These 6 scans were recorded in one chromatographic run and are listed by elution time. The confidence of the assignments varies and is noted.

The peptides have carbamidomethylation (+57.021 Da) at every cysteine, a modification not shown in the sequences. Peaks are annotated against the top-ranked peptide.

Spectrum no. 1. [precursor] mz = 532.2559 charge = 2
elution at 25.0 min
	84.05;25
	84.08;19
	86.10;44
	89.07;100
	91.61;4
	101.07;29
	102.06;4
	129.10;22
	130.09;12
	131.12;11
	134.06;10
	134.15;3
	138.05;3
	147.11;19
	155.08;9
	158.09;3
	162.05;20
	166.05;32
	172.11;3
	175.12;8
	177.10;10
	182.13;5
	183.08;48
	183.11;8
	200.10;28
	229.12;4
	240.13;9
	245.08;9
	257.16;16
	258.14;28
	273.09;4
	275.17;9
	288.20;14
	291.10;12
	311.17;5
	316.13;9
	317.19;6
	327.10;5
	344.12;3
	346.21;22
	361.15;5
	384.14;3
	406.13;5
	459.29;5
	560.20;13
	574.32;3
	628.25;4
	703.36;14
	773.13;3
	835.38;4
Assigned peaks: -
Candidate: unassigned

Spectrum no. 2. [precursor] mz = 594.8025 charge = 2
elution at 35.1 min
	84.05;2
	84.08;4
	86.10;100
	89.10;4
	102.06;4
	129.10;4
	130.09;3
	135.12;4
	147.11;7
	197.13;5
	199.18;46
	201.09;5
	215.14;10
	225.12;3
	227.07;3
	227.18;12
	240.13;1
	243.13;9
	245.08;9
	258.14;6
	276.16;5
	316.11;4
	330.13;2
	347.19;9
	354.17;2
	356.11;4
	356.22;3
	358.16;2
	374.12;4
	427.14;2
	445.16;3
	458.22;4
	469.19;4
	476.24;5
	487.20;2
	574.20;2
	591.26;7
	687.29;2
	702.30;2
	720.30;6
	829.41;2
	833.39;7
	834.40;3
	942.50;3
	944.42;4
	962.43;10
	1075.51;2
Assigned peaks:
| m/z | ion |
|---|---|
| 147.11 | y1 +K |
| 276.16 | y2 +E |
| 347.19 | y3 +A |
| 476.24 | y4 +E |
| 591.26 | y5 +D |
| 720.30 | y6 +E |
| 833.39 | y7 +I |
| 962.43 | y8 +E |
| 1075.51 | y9 +I |
| 227.18 | b2 +II |
| 356.22 | b3 +E |
| 129.10 | y1-18 |
| 130.09 | y1-17 |
| 258.14 | y2-18 |
| 458.22 | y4-18 |
| 702.30 | y6-18 |
| 944.42 | y8-18 |
| 199.18 | a2 |
| 201.09 | EA internal |
| 215.14 | IE-28 internal |
| 225.12 | IE-18 internal |
| 227.07 | ED-18 internal |
| 243.13 | IE internal |
| 245.08 | ED internal |
| 316.11 | DEA internal |
| 330.13 | EAE internal |
| 356.11 | EDE-18 internal |
| 358.16 | IED internal |
| 374.12 | EDE internal |
| 445.16 | EDEA internal |
| 487.20 | EIED internal |
| 84.05 | E-18 immonium |
| 84.08 | K-17 immonium |
| 86.10 | L/I immonium |
| 102.06 | E immonium |
Candidate: IIEIEDEAEK - secure
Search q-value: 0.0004
Protein: Tripartite motif-containing protein 29 (TRIM29, Q14134)
Residues whose order the peaks leave open: none

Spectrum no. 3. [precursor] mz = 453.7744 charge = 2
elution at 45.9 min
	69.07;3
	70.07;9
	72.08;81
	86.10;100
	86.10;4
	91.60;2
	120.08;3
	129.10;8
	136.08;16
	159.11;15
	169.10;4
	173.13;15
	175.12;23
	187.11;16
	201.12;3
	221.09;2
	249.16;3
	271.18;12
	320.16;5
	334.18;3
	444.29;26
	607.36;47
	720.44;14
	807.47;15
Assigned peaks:
| m/z | ion |
|---|---|
| 175.12 | y1 +R |
| 444.29 | y4 +GVI |
| 607.36 | y5 +Y |
| 720.44 | y6 +I |
| 807.47 | y7 +S |
| 187.11 | b2 +VS |
| 271.18 | y2-17 |
| 169.10 | b2-18 |
| 159.11 | a2 |
| 173.13 | SI-28 internal |
| 201.12 | SI internal |
| 221.09 | YG internal |
| 320.16 | YGV internal |
| 334.18 | IYG internal |
| 72.08 | V immonium |
| 86.10 | L/I immonium |
| 136.08 | Y immonium |
Candidate: VSIYGVIR - secure
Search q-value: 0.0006
Protein: Tenascin (TNC, P24821)
Residues whose order the peaks leave open: G5-I7

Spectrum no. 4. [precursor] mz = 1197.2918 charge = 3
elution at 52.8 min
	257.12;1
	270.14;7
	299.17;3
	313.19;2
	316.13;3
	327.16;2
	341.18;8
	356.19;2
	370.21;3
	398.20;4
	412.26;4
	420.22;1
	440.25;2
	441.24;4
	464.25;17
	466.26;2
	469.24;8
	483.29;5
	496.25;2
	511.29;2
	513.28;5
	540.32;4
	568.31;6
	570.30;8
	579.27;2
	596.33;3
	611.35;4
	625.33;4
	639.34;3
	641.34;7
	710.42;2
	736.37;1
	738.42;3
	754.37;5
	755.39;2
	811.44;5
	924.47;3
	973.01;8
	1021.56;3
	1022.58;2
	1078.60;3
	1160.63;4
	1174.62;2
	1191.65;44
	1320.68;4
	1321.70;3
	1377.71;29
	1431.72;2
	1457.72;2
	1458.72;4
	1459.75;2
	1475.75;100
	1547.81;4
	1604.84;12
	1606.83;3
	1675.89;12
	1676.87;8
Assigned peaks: -
Candidate: unidentified

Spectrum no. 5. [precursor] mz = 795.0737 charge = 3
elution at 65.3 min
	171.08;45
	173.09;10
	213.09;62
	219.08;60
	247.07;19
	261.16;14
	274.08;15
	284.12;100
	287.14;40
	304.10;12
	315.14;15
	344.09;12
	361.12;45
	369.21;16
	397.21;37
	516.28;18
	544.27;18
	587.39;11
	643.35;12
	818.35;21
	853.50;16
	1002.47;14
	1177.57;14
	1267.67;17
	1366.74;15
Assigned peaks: -
Candidate: not identified

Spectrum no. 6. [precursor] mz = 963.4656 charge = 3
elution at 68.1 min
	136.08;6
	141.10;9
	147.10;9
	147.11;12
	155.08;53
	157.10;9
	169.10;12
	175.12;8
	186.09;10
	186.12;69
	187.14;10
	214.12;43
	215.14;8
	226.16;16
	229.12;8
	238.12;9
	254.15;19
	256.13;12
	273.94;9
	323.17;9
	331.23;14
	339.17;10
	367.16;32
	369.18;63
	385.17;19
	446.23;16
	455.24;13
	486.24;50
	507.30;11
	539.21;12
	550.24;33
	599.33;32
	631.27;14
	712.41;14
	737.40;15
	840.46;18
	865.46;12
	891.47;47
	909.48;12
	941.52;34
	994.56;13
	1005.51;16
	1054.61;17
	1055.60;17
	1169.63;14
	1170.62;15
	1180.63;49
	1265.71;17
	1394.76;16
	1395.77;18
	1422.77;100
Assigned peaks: -
Candidate: no peptide assigned

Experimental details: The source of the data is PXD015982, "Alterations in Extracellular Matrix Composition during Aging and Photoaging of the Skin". Sample: Homo sapiens. The study examines how intrinsic aging and photoaging change the proteomic composition of the human dermal extracellular matrix. Skin from six donors in two groups (likely young and aged) was sampled at the hip, the inner arm (sun-protected) and the forearm (sun-exposed). Each sample was split into sequential cellular, soluble ECM and insoluble ECM fractions, which were analysed separately. Cryo-milled skin was extracted step-wise into a cellular fraction (NaCl/CHAPS), a soluble ECM fraction (chaotrope) and an insoluble ECM fraction (CNBr digest). Each fraction was digested by FASP with trypsin and analysed by nanoLC C18 120-min gradient on an LTQ Orbitrap Velos with top-20 CID. Recorded for this sample: material: skin, hip. The digestion used trypsin. The peptides were measured on LTQ Orbitrap Velos.